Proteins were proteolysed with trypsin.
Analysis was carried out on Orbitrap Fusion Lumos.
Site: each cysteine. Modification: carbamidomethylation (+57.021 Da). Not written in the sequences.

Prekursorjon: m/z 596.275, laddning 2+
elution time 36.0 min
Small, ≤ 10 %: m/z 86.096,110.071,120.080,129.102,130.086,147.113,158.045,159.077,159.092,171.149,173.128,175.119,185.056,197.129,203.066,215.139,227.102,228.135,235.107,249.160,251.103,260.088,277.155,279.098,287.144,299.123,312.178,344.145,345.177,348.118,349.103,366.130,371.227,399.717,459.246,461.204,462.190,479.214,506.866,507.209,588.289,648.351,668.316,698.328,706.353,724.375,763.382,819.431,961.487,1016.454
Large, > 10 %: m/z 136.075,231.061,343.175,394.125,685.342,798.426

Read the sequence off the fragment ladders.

Precursor at m/z 596.275 and 2+, hence neutral mass 1190.535 Da.

y series, C-terminal residue first, counted from water plus a proton (19.018):
y1 175.119: +156.101 = R
y2 312.178: +137.059 = H
y3 459.246: +147.068 = F
y4 588.289: +129.043 = E
y5 685.342: +97.053 = P
y6 798.426: +113.084 = L/I
y7 961.487: +163.061 = Y
Going from the last y ion to the whole peptide (MH+): 230.06 = a mass that would fit D + D

In the b series, reading runs from the N-terminus and begins at a proton (1.007):
b2 231.061: +230.054 = a mass that would fit D + D
b3 394.125: +163.064 = Y
b4 507.209: +113.084 = L/I

These singly charged ions give only part of the sequence: <230.054>YLPEFHR. L = Leu or Ile.

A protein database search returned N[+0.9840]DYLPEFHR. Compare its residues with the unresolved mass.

N[+0.9840]D weighs 230.054, for the gap of 230.054.
Total: 1190.536 Da calculated, 1190.535 Da from the precursor.

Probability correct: 0.98
Fragment ions:
685.342: y5
136.075: Y immonium
394.125: b3
231.061: b2
343.175: y5(2+)
798.426: y6
175.119: y1
366.130: a3
459.246: y3
86.096: L/I immonium
249.160: int(YL-CO)
961.487: y7
668.316: y5-NH3
588.289: y4
110.071: H immonium
479.214: a4
120.080: F immonium
399.717: y6(2+)
277.155: int(YL)
507.209: b4
312.178: y2
279.098: int(DY)
203.066: a2
227.102: int(PE)
251.103: int(DY-CO)